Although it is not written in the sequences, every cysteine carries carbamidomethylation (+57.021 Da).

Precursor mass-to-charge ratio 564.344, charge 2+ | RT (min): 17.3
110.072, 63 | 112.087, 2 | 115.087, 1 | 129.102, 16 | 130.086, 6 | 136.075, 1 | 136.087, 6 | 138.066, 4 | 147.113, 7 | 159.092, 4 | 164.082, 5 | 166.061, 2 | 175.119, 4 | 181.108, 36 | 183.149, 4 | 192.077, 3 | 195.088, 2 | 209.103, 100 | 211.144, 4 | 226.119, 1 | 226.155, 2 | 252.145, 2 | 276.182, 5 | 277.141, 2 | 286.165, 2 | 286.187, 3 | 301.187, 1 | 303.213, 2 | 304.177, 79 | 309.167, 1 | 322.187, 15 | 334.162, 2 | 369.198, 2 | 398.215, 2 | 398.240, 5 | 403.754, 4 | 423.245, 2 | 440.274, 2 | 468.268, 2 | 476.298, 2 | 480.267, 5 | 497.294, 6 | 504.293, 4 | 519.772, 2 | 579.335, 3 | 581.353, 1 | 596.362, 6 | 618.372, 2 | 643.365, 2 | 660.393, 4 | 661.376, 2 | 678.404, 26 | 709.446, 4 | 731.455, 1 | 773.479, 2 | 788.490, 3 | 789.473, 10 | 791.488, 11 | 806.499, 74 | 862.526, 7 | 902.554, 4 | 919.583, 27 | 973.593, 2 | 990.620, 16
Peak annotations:
- 147.113: y1 +K
- 303.213: y2 +R
- 440.274: y3 +H
- 497.294: y4 +G
- 596.362: y5 +V
- 709.446: y6 +L
- 806.499: y7 +P
- 403.754: y7^2+
- 919.583: y8 +L
- 990.620: y9 +A
- 209.103: b2 +HA
- 322.187: b3 +L
- 129.102: y1-H2O
- 130.086: y1-NH3
- 286.187: y2-NH3
- 423.245: y3-NH3
- 480.267: y4-NH3
- 579.335: y5-NH3
- 789.473: y7-NH3
- 902.554: y8-NH3
- 973.593: y9-NH3
- 304.177: b3-H2O
- 181.108: a2
- 183.149: LP-CO internal
- 195.088: GH internal
- 211.144: LP internal
- 504.293: PLVGH internal
- 660.393: PLVGHR internal
- 110.072: imm(H)
- 112.087: imm(R-NH3)
Sequence: HALPLVGHRK (secure)
Modifications: none
Calculated monoisotopic mass: 1126.6723 Da
Backbone bonds with an ion: 9 of 9
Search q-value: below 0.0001
Taxon: Mus musculus
Observed mass: 1126.673 Da
Residues whose order the peaks leave open: none

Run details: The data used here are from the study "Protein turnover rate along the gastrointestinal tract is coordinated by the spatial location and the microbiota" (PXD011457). In terms of species, the sample is from Mus musculus. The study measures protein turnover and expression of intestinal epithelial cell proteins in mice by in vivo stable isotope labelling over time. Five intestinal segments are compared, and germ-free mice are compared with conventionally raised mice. The proteins had been digested by trypsin. Fragmentation: HCD.